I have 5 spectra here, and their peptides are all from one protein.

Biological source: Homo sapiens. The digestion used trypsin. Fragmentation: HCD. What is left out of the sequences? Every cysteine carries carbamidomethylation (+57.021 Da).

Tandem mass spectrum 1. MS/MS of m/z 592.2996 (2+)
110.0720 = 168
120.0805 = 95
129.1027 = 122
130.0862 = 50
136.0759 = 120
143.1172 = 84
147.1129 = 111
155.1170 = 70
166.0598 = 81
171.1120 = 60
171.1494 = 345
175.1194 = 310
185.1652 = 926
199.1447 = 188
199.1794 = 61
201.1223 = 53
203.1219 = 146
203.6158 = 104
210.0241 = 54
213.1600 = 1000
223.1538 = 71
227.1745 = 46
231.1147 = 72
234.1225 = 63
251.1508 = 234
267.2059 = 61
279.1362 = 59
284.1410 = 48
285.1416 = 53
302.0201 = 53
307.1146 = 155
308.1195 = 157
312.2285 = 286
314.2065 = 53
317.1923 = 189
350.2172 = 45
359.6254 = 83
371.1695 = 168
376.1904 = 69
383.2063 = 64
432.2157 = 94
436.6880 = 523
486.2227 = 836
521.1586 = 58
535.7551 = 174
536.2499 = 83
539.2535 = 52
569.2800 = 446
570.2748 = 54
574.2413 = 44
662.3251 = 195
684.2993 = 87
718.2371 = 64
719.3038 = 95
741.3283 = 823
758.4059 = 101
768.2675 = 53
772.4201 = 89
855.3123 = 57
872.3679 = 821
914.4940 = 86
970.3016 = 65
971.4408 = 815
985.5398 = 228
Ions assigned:
175.1194,y1
317.1923,y3
432.2157,y4
569.2800,y5
285.1416,y5^2
741.3283,y7
371.1695,y7^2
872.3679,y8
436.6880,y8^2
971.4408,y9
486.2227,y9^2
535.7551,y10^2
213.1600,b2
312.2285,b3
185.1652,a2
171.1494,internal VV-CO
199.1447,internal VV
203.1219,internal VM-CO
231.1147,internal VM
110.0720,imm. H
Possible sequences:
  LVVMGDHDAAR: 0.99

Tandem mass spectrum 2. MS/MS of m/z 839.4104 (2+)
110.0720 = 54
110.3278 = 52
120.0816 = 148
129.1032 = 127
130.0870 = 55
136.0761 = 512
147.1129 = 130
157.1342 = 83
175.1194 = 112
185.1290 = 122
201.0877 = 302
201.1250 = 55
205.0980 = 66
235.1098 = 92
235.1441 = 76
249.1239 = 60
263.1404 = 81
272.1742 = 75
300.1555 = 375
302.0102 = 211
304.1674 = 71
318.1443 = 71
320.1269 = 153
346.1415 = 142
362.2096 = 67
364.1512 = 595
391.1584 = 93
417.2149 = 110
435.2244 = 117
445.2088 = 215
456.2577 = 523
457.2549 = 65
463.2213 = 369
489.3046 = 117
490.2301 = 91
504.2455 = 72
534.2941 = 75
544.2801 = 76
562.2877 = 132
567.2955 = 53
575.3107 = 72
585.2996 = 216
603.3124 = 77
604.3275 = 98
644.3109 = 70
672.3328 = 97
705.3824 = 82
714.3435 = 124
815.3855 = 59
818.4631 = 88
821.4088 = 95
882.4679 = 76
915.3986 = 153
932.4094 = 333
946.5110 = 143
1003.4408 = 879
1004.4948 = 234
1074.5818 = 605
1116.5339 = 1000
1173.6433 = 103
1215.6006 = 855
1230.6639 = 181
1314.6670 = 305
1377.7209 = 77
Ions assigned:
175.1194,y1
272.1742,y2
456.2577,y4
585.2996,y5
714.3435,y6
932.4094,y7
1003.4408,y8
1116.5339,y9
1215.6006,y10
1314.6670,y11
201.0877,b2
364.1512,b3
463.2213,b4
562.2877,b5
567.2955,y5-H2O
346.1415,b3-H2O
445.2088,b4-H2O
544.2801,b5-H2O
435.2244,a4
534.2941,a5
157.1342,internal LA-CO
185.1290,internal LA
235.1098,internal AY
235.1441,internal YV-CO
263.1404,internal YV
362.2096,internal YVV
136.0761,imm. Y
Possible sequences:
  EAYVVLAW[+31.9898]EEPSPR: 0.90

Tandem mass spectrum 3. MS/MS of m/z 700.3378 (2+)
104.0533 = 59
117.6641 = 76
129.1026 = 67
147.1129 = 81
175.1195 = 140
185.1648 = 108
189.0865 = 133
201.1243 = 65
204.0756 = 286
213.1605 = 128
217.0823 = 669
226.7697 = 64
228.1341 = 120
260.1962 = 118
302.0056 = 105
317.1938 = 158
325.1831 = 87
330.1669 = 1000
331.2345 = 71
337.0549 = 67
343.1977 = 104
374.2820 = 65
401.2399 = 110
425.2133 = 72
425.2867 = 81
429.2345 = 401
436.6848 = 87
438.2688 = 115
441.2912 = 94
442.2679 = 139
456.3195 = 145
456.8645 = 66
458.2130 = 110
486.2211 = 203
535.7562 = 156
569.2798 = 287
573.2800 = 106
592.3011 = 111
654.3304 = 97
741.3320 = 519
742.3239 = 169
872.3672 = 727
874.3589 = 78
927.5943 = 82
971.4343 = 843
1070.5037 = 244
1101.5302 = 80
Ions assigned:
175.1195,y1
317.1938,y3
569.2798,y5
741.3320,y7
872.3672,y8
436.6848,y8^2
971.4343,y9
486.2211,y9^2
1070.5037,y10
535.7562,y10^2
592.3011,y11^2
217.0823,b2
330.1669,b3
429.2345,b4
189.0865,a2
401.2399,a4
185.1648,internal LV-CO
213.1605,internal LV
104.0533,imm. M
Possible sequences:
  SELVVMGDHDAAR: 0.99

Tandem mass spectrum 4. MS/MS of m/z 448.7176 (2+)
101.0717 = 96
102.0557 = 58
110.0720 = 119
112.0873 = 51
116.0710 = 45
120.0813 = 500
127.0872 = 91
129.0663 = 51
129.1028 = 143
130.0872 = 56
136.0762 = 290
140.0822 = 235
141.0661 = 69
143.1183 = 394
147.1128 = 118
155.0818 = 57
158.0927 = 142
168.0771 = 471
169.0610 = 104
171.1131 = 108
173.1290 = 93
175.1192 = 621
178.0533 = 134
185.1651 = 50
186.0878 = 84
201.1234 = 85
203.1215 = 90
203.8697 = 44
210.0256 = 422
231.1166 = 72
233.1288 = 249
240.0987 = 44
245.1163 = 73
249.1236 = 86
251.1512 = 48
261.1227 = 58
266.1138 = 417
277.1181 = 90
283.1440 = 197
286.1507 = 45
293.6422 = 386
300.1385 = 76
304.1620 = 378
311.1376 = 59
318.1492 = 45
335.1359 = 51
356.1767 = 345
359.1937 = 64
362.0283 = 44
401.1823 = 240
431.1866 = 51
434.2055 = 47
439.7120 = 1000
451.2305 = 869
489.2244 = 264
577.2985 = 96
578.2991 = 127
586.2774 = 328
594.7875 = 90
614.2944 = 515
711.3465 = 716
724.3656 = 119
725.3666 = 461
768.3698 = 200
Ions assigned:
175.1192,y1
304.1620,y2
451.2305,y3
614.2944,y4
711.3465,y5
356.1767,y5^2
768.3698,y6
186.0878,b2
283.1440,b3
286.1507,y2-H2O
434.2055,y3-NH3
168.0771,b2-H2O
169.0610,b2-NH3
266.1138,b3-NH3
101.0717,a1
158.0927,a2
439.7120,p-H2O^2
127.0872,internal GP-CO
155.0818,internal GP
233.1288,internal PY-CO
249.1236,internal FE-CO
261.1227,internal PY
277.1181,internal FE
311.1376,internal YF
102.0557,imm. E
112.0873,imm. R-NH3
120.0813,imm. F
136.0762,imm. Y
Possible sequences:
  QGPYFER: 0.99

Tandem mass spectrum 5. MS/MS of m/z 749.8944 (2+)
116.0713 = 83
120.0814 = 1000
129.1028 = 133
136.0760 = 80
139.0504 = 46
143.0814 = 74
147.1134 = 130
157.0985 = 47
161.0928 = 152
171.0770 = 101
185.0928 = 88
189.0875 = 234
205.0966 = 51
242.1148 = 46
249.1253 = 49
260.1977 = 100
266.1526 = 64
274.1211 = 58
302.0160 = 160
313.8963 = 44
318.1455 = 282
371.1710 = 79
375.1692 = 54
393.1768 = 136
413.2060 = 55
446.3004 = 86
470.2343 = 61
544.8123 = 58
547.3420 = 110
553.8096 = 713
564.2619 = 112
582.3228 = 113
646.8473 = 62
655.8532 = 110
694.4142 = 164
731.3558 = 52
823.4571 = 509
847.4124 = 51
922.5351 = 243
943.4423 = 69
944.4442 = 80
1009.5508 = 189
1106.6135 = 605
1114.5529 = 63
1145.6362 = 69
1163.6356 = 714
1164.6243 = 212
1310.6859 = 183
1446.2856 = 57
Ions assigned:
147.1134,y1
260.1977,y2
446.3004,y4
547.3420,y5
694.4142,y6
823.4571,y7
922.5351,y8
1009.5508,y9
1106.6135,y10
553.8096,y10^2
1163.6356,y11
582.3228,y11^2
1310.6859,y12
655.8532,y12^2
189.0875,b2
393.1768,b4
129.1028,y1-H2O
544.8123,y10-H2O^2
1145.6362,y11-H2O
646.8473,y12-H2O^2
171.0770,b2-H2O
318.1455,b3-H2O
375.1692,b4-H2O
161.0928,a2
157.0985,internal PS-CO
185.0928,internal PS
205.0966,internal FG
242.1148,internal GPS
249.1253,internal TF
413.2060,internal PSVE
120.0814,imm. F
Possible sequences:
  STFGPSVEFTSVLK: 0.99

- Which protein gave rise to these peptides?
  Myomesin-3 (MYOM3, Q5VTT5).

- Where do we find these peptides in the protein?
  STFGPSVEFTSVLK (265-278), SELVVMGDHDAAR (462-474), LVVMGDHDAAR (464-474), EAYVVLAWEEPSPR (514-527), QGPYFER (1118-1124).

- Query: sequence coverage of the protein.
  Of the 1437 residues in the protein, the peptides cover 48, or 3%.